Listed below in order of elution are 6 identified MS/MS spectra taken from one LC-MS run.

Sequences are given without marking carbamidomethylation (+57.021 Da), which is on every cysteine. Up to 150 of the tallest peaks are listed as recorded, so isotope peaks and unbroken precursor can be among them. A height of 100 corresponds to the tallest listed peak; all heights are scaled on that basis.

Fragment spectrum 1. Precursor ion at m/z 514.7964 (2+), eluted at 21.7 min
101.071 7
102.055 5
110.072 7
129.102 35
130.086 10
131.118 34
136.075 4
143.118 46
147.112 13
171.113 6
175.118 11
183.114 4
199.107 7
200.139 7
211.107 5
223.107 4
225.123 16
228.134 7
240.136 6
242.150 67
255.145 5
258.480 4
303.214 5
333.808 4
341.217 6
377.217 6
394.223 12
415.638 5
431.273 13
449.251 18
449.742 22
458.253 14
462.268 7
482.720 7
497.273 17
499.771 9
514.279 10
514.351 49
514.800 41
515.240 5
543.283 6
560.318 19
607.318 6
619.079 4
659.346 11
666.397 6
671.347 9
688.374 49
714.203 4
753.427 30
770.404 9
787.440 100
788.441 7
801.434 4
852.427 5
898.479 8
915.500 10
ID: LQVQEQRK
Confidence: 99%
PTMs: none
Formula: C43H77N15O14
Share of listed intensity explained: 55%
Precursor neutral mass: 1027.578 Da
Assigned peaks:
787.440 y6
242.150 b2
688.374 y5
129.102 y1-H2O
449.742 y7-NH3(2+)
560.318 y4
449.251 y7-H2O(2+)
225.123 b2-NH3
458.253 y7(2+)
431.273 y3
147.112 y1
394.223 y6(2+)
915.500 y7
130.086 y1-NH3
671.347 y5-NH3
898.479 y7-NH3
101.071 Imm-Q
200.139 int QV-CO
788.441 y6+i
228.134 int QV
341.217 b3
543.283 y4-NH3
303.214 y2
102.055 Imm-E

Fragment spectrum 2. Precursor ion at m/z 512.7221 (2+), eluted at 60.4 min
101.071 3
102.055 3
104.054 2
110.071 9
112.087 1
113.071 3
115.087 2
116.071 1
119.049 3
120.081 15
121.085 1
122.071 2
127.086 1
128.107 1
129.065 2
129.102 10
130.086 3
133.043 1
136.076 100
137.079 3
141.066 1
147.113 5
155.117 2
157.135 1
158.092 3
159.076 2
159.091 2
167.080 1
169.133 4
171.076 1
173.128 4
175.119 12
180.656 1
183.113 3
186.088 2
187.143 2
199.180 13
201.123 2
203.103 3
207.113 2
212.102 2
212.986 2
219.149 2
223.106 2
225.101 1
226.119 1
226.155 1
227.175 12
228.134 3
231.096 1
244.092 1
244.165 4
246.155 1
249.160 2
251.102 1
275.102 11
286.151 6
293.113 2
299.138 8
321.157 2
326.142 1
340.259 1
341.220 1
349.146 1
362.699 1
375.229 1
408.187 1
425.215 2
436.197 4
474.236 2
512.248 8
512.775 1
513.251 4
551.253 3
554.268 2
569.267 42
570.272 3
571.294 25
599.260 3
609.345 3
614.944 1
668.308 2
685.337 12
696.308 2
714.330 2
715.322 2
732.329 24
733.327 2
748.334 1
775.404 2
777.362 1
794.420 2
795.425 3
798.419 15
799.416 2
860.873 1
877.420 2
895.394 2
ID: (+42.01)-SYYGSSYR
Confidence: 99%
PTMs: acetylation on the N-terminus
Formula: C46H61N11O16
Share of listed intensity explained: 45%
From protein: Inward rectifier potassium channel 16 (Kcnj16, Q9Z307)
Species: Mus musculus
Precursor neutral mass: 1023.430 Da
Assigned peaks:
136.076 Imm-Y
569.267 y5
732.329 y6
175.119 y1
275.102 b2-H2O
102.055 a1
158.092 y1-NH3
137.079 Imm-Y+i
570.272 y5+i
551.253 y5-H2O
321.157 y2-NH3
223.106 int SY-CO
293.113 b2
733.327 y6+i
425.215 y3
895.394 y7
251.102 int SY
112.087 Imm-R-NH3
408.187 y3-NH3
Probably mixed in: LLLNPGNQR (2+), giving b2 227.175, b3 340.259, y5 571.294, y6 685.337, y7 798.419

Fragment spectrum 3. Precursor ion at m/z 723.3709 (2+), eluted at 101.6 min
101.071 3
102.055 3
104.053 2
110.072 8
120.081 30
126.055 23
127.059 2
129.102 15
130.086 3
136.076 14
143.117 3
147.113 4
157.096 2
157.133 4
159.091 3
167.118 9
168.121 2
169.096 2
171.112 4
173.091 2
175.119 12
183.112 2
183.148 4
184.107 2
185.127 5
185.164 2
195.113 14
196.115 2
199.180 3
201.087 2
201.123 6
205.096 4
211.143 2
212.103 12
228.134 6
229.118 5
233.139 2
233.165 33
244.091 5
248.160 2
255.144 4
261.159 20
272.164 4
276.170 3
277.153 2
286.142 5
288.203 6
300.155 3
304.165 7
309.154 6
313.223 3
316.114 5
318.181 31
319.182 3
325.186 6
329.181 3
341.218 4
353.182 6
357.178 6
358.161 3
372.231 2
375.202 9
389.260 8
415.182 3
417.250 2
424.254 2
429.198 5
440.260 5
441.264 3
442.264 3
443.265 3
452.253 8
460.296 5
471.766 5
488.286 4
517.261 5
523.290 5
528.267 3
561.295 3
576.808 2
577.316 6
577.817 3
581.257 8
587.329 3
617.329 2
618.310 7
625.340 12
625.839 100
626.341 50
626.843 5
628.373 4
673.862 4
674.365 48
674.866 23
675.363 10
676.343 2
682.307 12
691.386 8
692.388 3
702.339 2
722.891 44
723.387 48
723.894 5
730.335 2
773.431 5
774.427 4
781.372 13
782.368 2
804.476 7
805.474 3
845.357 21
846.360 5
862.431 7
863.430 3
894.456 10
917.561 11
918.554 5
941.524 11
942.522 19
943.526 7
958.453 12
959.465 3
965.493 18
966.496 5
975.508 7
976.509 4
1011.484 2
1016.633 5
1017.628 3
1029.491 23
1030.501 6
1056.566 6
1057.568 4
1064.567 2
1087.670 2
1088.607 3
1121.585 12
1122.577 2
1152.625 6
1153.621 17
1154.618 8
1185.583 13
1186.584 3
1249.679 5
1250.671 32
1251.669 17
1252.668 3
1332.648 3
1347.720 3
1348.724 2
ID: IFGVAIYTGM(+15.99)ETK
Confidence: 99%
PTMs: oxidation on M10
Formula: C66H104N14O20S
Share of listed intensity explained: 28%
Precursor neutral mass: 1444.727 Da
Assigned peaks:
233.165 a2
318.181 b3
120.081 Imm-F
1029.491 y9
261.159 b2
965.493 y9-CH4SO
129.102 y1-H2O
136.076 Imm-Y
781.372 y7-CH4SO
1185.583 y11
958.453 y8
1121.585 y11-CH4SO
682.307 y6
894.456 y8-CH4SO
375.202 int FGVA
581.257 y5
304.165 int FGV
618.310 y6-CH4SO
228.134 int GVA
1030.501 y9+i
517.261 y5-CH4SO
966.496 y9-CH4SO+i
488.286 b5
147.113 y1
341.218 int GVAI
1186.584 y11+i
959.465 y8+i
319.182 b3+i
130.086 y1-NH3
102.055 Imm-E
1332.648 y12
248.160 y2
417.250 b4
1064.567 y10-CH4SO
1011.484 y9-H2O
104.053 Imm-M
782.368 y7-CH4SO+i

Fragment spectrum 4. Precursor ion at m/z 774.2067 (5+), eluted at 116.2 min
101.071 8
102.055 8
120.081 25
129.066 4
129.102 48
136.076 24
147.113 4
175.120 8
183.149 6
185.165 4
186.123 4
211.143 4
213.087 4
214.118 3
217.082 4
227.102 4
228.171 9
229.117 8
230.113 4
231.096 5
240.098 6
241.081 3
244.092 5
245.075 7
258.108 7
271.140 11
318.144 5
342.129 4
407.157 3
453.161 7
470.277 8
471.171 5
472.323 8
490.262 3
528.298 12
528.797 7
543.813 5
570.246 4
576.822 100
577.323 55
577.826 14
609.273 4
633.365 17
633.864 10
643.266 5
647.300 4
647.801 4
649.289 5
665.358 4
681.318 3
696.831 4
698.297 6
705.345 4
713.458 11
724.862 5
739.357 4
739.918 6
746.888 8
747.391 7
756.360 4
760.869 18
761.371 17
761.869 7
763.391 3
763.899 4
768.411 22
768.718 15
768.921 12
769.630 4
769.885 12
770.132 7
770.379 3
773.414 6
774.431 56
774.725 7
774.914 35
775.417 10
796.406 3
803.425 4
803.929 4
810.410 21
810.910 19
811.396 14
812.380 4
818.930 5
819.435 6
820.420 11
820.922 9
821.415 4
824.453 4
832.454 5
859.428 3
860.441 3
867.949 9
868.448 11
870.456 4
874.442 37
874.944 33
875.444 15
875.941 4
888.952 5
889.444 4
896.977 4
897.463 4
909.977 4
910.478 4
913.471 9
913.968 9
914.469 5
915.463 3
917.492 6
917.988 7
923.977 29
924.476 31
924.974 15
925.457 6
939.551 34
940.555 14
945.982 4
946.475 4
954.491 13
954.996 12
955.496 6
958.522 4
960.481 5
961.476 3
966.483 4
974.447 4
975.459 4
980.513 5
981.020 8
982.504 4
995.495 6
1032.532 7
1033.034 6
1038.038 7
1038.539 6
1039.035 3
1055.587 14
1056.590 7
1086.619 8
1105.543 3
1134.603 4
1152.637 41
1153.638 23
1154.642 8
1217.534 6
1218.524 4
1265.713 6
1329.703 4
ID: VKPGYLGTAFAHYDVQVIDEQGNVLPPGKEGDIAIR
Confidence: 90%
PTMs: none
Formula: C175H272N46O53
Share of listed intensity explained: 53%
From protein: Acyl-coenzyme A synthetase ACSM2, mitochondrial (Acsm2, Q8K0L3)
Species: Mus musculus
Precursor neutral mass: 3865.997 Da
Assigned peaks:
576.822 y11(2+)
577.323 y11(2+)+i
1152.637 y11
874.442 b16(2+)
874.944 b16(2+)+i
924.476 b17(2+)+i
923.977 b17(2+)
120.081 Imm-F
136.076 Imm-Y
1153.638 y11+i
810.410 b15(2+)
810.910 b15(2+)+i
760.869 b14(2+)
761.371 b14(2+)+i
633.365 y12(2+)
924.974 b17(2+)+2i
875.444 b16(2+)+2i
577.826 y11(2+)+2i
1055.587 y10
954.491 y18(2+)
528.298 y10(2+)
954.996 y18(2+)+i
271.140 int GNV
633.864 y12(2+)+i
228.171 b2
472.323 y4
101.071 Imm-Q
175.120 y1
1154.642 y11+2i
102.055 Imm-E
981.020 b18(2+)+i
229.117 int ID
245.075 int DE
528.797 y10(2+)+i
1038.038 b19(2+)
1056.590 y10+i
761.869 b14(2+)+2i
1038.539 b19(2+)+i
955.496 y18(2+)+2i
739.918 y14(2+)
1265.713 y12
980.513 b18(2+)
318.144 int PGY
832.454 y16(2+)
945.982 y18-NH3(2+)
958.522 y9
896.977 y17(2+)
870.456 b9-NH3
230.113 int GTA
217.082 int DE-CO
186.123 int GK
211.143 b2-NH3
1134.603 y11-H2O
875.941 b16(2+)+3i
1039.035 b19(2+)+2i
214.118 int NV
Probably mixed in: QETEVELYNEFPEPIKLDK (3+), giving y1 147.113, b2 258.108, y6 713.458, y8 939.551, y9 1086.619, y11 1329.703

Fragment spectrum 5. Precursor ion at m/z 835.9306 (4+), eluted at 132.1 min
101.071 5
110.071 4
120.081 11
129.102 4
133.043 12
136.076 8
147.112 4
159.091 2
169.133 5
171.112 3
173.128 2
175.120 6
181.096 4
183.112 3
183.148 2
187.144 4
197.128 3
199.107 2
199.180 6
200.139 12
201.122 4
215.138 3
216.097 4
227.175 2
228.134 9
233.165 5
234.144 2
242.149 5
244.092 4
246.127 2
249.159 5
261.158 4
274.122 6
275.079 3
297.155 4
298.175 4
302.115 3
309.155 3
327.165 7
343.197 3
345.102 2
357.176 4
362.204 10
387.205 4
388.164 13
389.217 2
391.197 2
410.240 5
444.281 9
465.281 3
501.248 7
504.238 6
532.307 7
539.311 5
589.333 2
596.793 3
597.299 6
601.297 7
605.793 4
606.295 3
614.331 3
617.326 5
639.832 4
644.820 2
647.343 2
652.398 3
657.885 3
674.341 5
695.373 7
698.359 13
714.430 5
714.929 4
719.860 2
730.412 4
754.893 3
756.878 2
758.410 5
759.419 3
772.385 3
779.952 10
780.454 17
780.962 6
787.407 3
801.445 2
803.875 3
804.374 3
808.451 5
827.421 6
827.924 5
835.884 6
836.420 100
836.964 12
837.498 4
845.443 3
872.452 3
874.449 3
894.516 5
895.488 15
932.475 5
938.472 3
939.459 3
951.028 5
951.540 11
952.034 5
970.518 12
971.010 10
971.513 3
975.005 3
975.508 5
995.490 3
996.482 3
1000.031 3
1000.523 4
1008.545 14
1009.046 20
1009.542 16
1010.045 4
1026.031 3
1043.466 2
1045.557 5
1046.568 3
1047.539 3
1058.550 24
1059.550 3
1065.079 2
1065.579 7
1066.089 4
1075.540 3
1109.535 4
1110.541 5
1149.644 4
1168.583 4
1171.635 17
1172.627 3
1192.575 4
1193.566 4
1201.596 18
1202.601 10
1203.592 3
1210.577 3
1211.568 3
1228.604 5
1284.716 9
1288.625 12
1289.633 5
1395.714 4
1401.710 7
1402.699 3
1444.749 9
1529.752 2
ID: FLQDILAGGCPTQPVTLQLSPETSLYQAHR
Confidence: 90%
PTMs: only the fixed ones
Formula: C148H234N40O46S
Share of listed intensity explained: 24%
From protein: Chloride channel protein ClC-Ka (Clcnka, Q9WUB7)
Species: Mus musculus
Precursor neutral mass: 3339.693 Da
Assigned peaks:
1201.596 y10
133.043 Imm-C(cam)
1288.625 y11
970.518 y17(2+)
120.081 Imm-F
1202.601 y10+i
136.076 Imm-Y
327.165 int PTQ
601.297 y10(2+)
1401.710 b13
175.120 y1
504.238 b4
233.165 a2
1289.633 y11+i
101.071 Imm-Q
975.508 y8
674.341 y5
617.326 b5
242.149 int LAG
110.071 Imm-H
298.175 int PVT
730.412 b6
357.176 int LQD
261.158 b2
1075.540 b10
652.398 int PVTLQL
309.155 int PTQ-H2O
872.452 y15(2+)
874.449 y7
343.197 int TLQ
787.407 y6
1026.031 y18-NH3(2+)
275.079 int GGC
389.217 b3
589.333 a5
801.445 b7
644.820 y11(2+)
756.878 y13-NH3(2+)
1529.752 y13
647.343 y17(3+)

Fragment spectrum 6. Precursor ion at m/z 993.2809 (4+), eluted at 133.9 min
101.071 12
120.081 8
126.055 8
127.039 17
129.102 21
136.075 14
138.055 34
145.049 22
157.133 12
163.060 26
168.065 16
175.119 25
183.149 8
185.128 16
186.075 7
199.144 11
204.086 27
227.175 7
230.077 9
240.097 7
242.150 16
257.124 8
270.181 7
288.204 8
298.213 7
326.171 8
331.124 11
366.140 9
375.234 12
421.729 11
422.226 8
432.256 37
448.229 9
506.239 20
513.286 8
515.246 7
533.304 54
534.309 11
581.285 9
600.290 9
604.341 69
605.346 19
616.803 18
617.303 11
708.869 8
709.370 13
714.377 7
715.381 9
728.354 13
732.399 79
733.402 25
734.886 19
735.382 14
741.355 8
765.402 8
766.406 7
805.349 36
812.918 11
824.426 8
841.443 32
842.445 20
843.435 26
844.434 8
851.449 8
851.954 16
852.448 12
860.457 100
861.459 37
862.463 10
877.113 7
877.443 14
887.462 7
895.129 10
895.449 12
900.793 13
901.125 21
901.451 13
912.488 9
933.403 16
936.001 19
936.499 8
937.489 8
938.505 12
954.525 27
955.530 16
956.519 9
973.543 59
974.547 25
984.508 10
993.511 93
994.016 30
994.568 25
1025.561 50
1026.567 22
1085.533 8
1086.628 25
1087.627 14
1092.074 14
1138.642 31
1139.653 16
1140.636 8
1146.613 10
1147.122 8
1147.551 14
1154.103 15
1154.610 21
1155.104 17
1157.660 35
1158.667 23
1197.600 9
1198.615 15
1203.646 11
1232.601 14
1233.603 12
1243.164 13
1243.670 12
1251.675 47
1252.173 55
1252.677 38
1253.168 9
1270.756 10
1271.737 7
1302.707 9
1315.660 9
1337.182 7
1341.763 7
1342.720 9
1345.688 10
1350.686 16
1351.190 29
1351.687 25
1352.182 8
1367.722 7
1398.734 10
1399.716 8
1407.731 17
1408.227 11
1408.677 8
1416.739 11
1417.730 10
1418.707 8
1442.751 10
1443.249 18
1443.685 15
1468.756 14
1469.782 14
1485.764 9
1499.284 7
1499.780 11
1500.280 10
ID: LKENDQILAINDTPLDQNISHQQAIALLQQATGSLR
Confidence: 98%
PTMs: none
Formula: C170H285N51O58
Share of listed intensity explained: 60%
From protein: InaD-like protein (Patj, Q63ZW7)
Species: Mus musculus
Precursor neutral mass: 3969.094 Da
Assigned peaks:
860.457 y8
732.399 y7
604.341 y6
973.543 y9
1252.173 y23(2+)+i
533.304 y5
1025.561 b9
1251.675 y23(2+)
1252.677 y23(2+)+2i
861.459 y8+i
432.256 y4
1157.660 y11
841.443 b7
1138.642 b10
1351.190 y25-NH3(2+)
954.525 b8
843.435 y8-NH3
733.402 y7+i
1351.687 y25-NH3(2+)+i
175.119 y1
974.547 y9+i
1086.628 y10
1158.667 y11+i
1026.567 b9+i
901.125 b24(3+)+i
842.445 b7+i
734.886 b13(2+)
605.346 y6+i
1443.249 b26(2+)+i
1407.731 y26-H2O(2+)
1139.653 b10+i
242.150 int QI
185.128 int LA
1350.686 b24(2+)
955.530 b8+i
735.382 b13(2+)+i
877.443 b23(3+)+i
1468.756 b13
1087.627 y10+i
728.354 b6
900.793 b24(3+)
1243.164 y23-NH3(2+)
101.071 Imm-Q
375.234 y3
1243.670 y23-NH3(2+)+i
157.133 int LA-CO
1499.780 b27(2+)+i
1408.227 y26-H2O(2+)+i
331.124 int NDT
1416.739 y26(2+)
421.729 y8-H2O(2+)
534.309 y5+i
862.463 y8+2i
1442.751 b26(2+)
1500.280 b27(2+)+2i
1270.756 y12
1146.613 y21(2+)
1253.168 y23(2+)+3i
715.381 y7-NH3
230.077 int ND
956.519 y9-NH3
326.171 int PLD
513.286 b9(2+)
1147.122 y21(2+)+i
257.124 int QQ
937.489 b8-NH3
288.204 y2
844.434 y8-NH3+i
1352.182 y25-NH3(2+)+2i
1140.636 y11-NH3
1499.284 b27(2+)
298.213 int ILA
227.175 int IL
1367.722 b12
877.113 b23(3+)

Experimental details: Organism of origin: Mus musculus. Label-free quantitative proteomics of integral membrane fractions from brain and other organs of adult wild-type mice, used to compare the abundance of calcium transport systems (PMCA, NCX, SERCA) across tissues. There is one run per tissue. Conditions of this sample: genotype: wild type; material: kidney; extract: integral membrane fraction (carbonate-extracted); time: adult. The peptides come from proteins digested with trypsin.